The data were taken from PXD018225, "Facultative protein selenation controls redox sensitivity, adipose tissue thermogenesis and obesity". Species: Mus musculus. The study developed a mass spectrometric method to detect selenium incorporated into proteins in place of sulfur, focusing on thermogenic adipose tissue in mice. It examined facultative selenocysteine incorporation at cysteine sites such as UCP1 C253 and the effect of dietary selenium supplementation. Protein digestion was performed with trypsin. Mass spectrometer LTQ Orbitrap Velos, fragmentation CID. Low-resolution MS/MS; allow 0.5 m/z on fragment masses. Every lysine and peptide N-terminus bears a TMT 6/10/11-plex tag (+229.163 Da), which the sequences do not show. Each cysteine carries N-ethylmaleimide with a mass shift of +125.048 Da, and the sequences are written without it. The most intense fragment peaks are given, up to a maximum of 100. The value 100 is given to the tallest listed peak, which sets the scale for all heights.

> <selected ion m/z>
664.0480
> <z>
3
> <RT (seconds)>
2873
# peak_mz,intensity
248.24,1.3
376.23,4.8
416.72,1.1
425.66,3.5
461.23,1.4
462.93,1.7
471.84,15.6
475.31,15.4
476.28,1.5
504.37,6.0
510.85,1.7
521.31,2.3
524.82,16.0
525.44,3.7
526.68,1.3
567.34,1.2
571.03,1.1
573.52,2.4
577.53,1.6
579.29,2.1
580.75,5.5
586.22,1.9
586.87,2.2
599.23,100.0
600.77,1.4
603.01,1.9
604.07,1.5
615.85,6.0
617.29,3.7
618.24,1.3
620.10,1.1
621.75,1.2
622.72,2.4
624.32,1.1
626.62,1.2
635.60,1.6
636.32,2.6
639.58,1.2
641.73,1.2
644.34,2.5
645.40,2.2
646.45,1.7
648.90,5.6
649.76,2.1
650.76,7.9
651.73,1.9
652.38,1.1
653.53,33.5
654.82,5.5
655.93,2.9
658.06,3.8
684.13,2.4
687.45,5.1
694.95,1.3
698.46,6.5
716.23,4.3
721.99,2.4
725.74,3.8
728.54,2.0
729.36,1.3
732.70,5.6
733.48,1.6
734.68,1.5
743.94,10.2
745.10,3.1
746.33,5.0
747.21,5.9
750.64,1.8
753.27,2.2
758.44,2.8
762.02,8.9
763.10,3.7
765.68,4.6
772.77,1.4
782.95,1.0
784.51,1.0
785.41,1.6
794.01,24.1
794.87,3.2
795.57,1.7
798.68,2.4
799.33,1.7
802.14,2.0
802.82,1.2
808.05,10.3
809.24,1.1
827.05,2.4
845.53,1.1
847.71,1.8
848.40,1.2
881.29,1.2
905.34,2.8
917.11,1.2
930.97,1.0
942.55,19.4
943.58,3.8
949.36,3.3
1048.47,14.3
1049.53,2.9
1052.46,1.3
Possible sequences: {"HCPSAVVPVELQK": "99%"}
Modifications: only the fixed ones | Formula: C84[13C]8H150N20[15N]2O24S | Error: +4.9 ppm | Explained intensity: 51% | Protein match: Constitutive coactivator of PPAR-gamma-like protein 1 (FAM120A, Q6A0A9) | Residues: 13-25 | Species: Mus musculus | Precursor neutral mass: 1989.122 Da | Residues whose order the peaks leave open: H1-C2, P3-A5, P8-V9
Ions assigned:
  599.23 y(3)-H2O
  942.55 y(6)
  524.82 b(7)²⁺
  471.84 y(6)²⁺
  475.31 b(6)²⁺
  1048.47 b(7)
  808.05 b(12)²⁺
  743.94 b(11)²⁺
  698.46 y(11)²⁺
  504.37 y(2)
  687.45 b(10)²⁺
  746.33 y(4)
  376.23 y(1)
  943.58 y(6) iso1
  617.29 y(3)
  425.66 b(5)²⁺
  949.36 b(6)
  1049.53 b(7) iso1
  521.31 y(7)²⁺
  618.24 y(3) iso1